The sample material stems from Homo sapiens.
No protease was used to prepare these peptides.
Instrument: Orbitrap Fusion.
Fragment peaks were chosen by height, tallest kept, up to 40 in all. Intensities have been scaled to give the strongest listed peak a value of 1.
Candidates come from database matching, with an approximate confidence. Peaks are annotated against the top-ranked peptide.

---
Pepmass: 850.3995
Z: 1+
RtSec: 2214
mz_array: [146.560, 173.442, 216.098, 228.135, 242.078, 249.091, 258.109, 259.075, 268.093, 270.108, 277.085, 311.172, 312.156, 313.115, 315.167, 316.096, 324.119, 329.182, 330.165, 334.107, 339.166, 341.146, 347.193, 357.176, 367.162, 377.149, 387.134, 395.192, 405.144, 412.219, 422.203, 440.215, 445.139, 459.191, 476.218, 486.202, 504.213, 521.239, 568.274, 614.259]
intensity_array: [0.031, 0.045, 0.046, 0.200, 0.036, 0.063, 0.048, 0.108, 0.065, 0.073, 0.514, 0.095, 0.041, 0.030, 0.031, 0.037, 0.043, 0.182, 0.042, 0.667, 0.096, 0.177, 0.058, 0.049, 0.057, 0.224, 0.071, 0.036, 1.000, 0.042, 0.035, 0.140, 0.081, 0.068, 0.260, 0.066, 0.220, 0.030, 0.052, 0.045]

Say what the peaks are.
| m/z | ion |
|---|---|
| 347.193 | y3 +QSI |
| 277.085 | b2 +M(ox)E |
| 334.107 | b3 +G |
| 405.144 | b4 +A |
| 504.213 | b5 +V |
| 329.182 | y3-H2O |
| 270.108 | b3-CH4SO |
| 341.146 | b4-CH4SO |
| 387.134 | b4-H2O |
| 440.215 | b5-CH4SO |
| 486.202 | b5-H2O |
| 568.274 | b6-CH4SO |
| 614.259 | b6-H2O |
| 249.091 | a2 |
| 377.149 | a4 |
| 476.218 | a5 |
| 216.098 | internal QS |
| 228.135 | internal VQ |
| 258.109 | internal EGA |
| 315.167 | internal VQS |
| 357.176 | internal EGAV |

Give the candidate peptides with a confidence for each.
M(ox)EGAVQSI
Confidence: 99%

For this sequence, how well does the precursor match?
The error is +2.4 ppm relative to the theoretical m/z of 850.3975.

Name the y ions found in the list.
y3.

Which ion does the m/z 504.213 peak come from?
The peak at m/z 504.213 comes from b5, that is, the first 5 residues (MEGAV), charge 1+.

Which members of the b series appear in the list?
b2, b3, b4 and b5.